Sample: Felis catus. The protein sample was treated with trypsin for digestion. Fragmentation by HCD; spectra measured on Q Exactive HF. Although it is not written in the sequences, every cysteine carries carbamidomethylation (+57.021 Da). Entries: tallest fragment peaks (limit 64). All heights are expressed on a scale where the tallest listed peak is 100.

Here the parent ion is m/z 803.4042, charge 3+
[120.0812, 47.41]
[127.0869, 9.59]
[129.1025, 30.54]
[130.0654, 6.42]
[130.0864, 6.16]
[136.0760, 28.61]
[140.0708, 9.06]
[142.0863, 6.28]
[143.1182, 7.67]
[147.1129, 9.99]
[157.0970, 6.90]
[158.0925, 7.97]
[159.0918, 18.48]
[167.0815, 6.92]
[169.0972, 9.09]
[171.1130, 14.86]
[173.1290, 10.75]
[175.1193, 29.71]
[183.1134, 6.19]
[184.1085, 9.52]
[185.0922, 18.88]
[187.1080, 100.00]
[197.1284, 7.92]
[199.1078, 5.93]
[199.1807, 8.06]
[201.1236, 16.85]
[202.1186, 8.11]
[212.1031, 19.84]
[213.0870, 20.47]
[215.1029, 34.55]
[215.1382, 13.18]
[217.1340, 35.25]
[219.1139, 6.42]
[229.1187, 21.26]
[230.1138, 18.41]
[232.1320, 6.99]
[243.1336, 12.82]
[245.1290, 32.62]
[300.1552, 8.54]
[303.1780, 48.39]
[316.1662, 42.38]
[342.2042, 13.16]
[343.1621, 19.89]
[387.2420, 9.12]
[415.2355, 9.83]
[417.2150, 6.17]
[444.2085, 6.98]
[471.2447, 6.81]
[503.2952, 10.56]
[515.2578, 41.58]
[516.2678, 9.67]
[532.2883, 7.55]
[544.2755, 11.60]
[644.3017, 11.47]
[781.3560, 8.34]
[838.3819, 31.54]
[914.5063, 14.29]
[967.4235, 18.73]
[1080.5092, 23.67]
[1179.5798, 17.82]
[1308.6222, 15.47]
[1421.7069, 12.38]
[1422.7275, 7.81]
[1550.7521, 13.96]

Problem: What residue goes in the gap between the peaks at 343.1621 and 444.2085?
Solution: Delta = 101.0464; match: threonine (T) (residue mass 101.0477).

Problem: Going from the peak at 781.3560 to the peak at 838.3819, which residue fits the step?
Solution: The spacing comes out at 57.0259. That corresponds to glycine (G), residue mass 57.0215.

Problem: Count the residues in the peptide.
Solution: 22 residues.

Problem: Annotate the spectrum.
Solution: y1 +R = 175.1193, y3 +AG = 303.1780, y5 +PD = 515.2578, y6 +E = 644.3017, y7 +H = 781.3560, y8 +G = 838.3819, y9 +E = 967.4235, y10 +L = 1080.5092, y11 +V = 1179.5798, y12 +E = 1308.6222, y13 +L = 1421.7069, y14 +E = 1550.7521, b2 +DV = 215.1029, b3 +Q = 343.1621, b4 +T = 444.2085, y1-17 = 158.0925, a2 = 187.1080, internal AV-28 = 143.1182, internal AV = 171.1130, internal PD-28 = 185.0922, internal TP = 199.1078, internal VE-28 = 201.1236, internal QT-28 = 202.1186, internal QT-18 = 212.1031, internal PD = 213.0870, internal EL-28 = 215.1382, internal PF-28 = 217.1340, internal FA = 219.1139, internal VE = 229.1187, internal QT = 230.1138, internal EL = 243.1336, internal PF = 245.1290, internal AVE = 300.1552, internal PFA = 316.1662, internal VEL = 342.2042, internal PFAV = 415.2355, internal TPFA = 417.2150, internal VELE = 471.2447, internal PFAVE = 544.2755, immonium F = 120.0812

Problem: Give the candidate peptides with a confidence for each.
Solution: DVQTPFAVELEVLEGHEPDAGR (99%)